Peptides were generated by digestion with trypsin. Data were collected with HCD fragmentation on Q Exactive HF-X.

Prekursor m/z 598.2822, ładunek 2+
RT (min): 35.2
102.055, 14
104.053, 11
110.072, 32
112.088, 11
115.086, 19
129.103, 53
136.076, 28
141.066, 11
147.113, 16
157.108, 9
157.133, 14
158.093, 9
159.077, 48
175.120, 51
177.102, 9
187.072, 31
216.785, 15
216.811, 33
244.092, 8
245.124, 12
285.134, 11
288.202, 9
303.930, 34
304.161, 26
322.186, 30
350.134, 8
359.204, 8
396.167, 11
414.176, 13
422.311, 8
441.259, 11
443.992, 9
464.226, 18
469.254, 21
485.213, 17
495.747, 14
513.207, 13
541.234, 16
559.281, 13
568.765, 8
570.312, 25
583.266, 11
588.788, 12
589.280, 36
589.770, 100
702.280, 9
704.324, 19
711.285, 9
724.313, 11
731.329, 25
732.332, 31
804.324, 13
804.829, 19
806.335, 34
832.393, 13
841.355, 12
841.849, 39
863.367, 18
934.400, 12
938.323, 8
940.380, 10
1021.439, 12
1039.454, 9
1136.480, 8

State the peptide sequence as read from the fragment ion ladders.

From precursor m/z 598.2822 and charge 2+, the neutral mass comes to 1194.550 Da.

y series, read from the C-terminus, beginning at water plus a proton (19.018):
y1 175.120: +156.102 = R
y(n) 464.226: +289.106 = residues not identified by this step
y(n) 724.313: +260.087 = possibly E + M
y(n) 940.380: +216.067 = possibly D + T, or E + S
y(n) 1039.454: +99.074 = V
Beyond the last y ion, up to the whole peptide (MH+): 156.10 = R

b ladder as read from the N-terminus, with a proton (1.007) as the base:
b(n) 732.332: +731.325 = residues not identified by this step
b(n) 863.367: +131.035 = M
b(n) 934.400: +71.033 = A
b(n) 1021.439: +87.039 = S
Difference between MH+ less water and the last b ion: 156.11 = R

Partial sequence: RV<gap 216.067><gap 260.087>MASR.

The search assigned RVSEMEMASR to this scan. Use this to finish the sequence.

SE accounts for the 216.067 gap (calc. 216.075).
ME accounts for the 260.087 gap (calc. 260.083).
Whole peptide: calculated 1194.549 Da, measured 1194.550.

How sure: secure
Ions assigned:
* 102.055 = imm(E)
* 104.053 = imm(M)
* 112.088 = imm(R-NH3)
* 157.108 = y1-H2O
* 158.093 = y1-NH3
* 175.120 = y1
* 245.124 = y2-NH3
* 464.226 = y4
* 589.280 = precursor-H2O++
* 589.770 = precursor-NH3++
* 724.313 = y6
* 732.332 = b6
* 863.367 = b7
* 934.400 = b8
* 940.380 = y8
* 1021.439 = b9
* 1039.454 = y9